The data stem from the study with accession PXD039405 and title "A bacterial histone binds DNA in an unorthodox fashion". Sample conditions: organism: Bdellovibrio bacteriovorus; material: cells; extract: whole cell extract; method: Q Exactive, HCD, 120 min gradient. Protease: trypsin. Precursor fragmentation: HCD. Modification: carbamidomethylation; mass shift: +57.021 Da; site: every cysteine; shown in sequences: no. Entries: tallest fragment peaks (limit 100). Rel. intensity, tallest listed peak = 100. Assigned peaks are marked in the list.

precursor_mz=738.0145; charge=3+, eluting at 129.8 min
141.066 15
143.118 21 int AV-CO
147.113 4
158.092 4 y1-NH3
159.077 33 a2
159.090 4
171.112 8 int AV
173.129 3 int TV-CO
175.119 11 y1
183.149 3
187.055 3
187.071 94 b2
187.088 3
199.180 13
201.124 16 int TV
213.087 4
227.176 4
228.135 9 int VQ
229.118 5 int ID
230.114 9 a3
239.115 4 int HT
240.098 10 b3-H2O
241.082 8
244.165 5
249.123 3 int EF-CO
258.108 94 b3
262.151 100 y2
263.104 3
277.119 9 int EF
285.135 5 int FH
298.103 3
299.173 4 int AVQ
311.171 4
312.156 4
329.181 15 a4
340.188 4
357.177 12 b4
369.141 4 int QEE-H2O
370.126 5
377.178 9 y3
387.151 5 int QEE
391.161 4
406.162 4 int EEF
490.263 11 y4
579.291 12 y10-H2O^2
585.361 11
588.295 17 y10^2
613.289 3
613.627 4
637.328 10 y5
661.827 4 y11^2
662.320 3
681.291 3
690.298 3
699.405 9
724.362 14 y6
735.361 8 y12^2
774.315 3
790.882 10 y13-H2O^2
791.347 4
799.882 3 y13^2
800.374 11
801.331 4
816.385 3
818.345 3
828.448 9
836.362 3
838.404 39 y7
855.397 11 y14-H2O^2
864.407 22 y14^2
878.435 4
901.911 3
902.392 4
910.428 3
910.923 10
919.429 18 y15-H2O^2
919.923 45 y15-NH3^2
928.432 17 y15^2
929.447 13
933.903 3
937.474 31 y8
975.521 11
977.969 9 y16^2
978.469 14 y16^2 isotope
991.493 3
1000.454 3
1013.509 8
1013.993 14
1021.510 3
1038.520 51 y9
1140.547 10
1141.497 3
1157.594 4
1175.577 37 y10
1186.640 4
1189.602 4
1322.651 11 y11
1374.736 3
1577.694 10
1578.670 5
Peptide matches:
- GEAVQEEFFHTVNSFIDSR	confident
Molecular formula: C98H142N26O33 | Matched intensity: 75% | Protein: Chromosomal replication initiator protein DnaA (dnaA, Q6MRS1) | Precursor neutral mass: 2211.022 Da